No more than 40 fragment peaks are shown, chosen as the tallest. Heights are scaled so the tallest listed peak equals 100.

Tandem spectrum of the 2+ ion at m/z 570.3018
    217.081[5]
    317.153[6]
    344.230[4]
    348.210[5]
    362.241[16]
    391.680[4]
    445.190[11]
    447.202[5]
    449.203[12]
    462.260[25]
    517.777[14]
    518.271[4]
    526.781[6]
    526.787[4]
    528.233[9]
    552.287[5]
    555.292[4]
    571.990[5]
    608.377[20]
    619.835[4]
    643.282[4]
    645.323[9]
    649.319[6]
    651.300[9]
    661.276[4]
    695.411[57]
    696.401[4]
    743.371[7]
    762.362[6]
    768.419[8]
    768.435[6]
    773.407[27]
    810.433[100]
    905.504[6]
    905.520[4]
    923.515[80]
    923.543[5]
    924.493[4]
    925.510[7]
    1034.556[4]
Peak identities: 362.241 = y3 +SKK; 608.377 = y5 +FV; 695.411 = y6 +S; 348.210 = y6++; 810.433 = y7 +D; 923.515 = y8 +L; 462.260 = y8++; 526.787 = y9++ +E; 217.081 = b2 +SE; 445.190 = b4 +LD; 344.230 = y3-H2O; 905.504 = y8-H2O; 1034.556 = y9-H2O; 517.777 = y9-H2O++; 518.271 = y9-NH3++; 661.276 = b6-H2O; 449.203 = int DSFV
Possible peptides:
1. SELDSFVSKK (0.99)
PTMs: none
Formula: C50H82N12O18
Error: +1.8 ppm
Backbone bonds with an ion: 6 of 9
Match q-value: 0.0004
Taxon: Candidatus Lokiarchaeum
Order not shown by the fragments: F6-V7, S8-K10

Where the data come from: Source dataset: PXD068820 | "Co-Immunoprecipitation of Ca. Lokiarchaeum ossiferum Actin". The sample material stems from Candidatus Lokiarchaeum ossiferum. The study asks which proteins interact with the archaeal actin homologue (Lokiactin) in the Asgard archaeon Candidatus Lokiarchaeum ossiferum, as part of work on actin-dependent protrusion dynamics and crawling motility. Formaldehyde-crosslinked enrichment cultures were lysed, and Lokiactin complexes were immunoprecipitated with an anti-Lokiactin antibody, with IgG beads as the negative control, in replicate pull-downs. Conditions of this sample: material: formaldehyde-crosslinked cell lysate; treatment: anti-Lokiactin antibody pull-down; extract: immunoprecipitation, on-bead digest. Enzyme: trypsin. Instrument = timsTOF HT.